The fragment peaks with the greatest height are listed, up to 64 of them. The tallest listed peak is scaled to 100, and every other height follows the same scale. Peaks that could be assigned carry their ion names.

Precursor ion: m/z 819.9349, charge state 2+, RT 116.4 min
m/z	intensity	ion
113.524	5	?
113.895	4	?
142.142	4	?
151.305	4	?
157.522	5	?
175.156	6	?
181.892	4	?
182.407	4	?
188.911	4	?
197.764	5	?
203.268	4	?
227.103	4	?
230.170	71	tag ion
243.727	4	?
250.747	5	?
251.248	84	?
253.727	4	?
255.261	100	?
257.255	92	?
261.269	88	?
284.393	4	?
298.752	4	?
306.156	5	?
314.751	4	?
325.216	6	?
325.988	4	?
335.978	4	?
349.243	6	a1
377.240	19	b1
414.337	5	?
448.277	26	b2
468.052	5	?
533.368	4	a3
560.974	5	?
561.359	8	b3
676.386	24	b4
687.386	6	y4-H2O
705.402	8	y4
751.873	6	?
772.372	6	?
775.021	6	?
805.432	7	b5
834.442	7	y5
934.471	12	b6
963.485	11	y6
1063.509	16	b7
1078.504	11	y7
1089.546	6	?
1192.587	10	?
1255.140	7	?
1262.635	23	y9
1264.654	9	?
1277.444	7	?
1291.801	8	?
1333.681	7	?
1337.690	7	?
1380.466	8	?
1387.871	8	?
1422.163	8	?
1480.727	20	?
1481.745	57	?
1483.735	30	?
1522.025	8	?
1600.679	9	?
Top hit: [TMT6plex]-FAIDEEEK[TMT6plex]AE
Conf.: 0.99
Could also be: nothing close
Formula: C67[13C]8H117N13[15N]2O25; Explained intensity: 27%; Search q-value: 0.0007; From protein: Uncharacterized protein (MGAL_10B028656, A0A8B6HRB9); Residues: 767-776; Organism: Mytilus galloprovincialis

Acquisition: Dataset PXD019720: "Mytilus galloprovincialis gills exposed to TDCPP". Organism of origin: Mytilus galloprovincialis. Sample conditions: run type: fraction series; material: gills; mixed conditions: control, solvent control (acetone) and TDCPP 10 µg/L at 7 and 28 days; extract: high pH reversed-phase peptide fraction; fraction: fraction 1. The digestion used trypsin. MS instrument: LTQ Orbitrap Elite.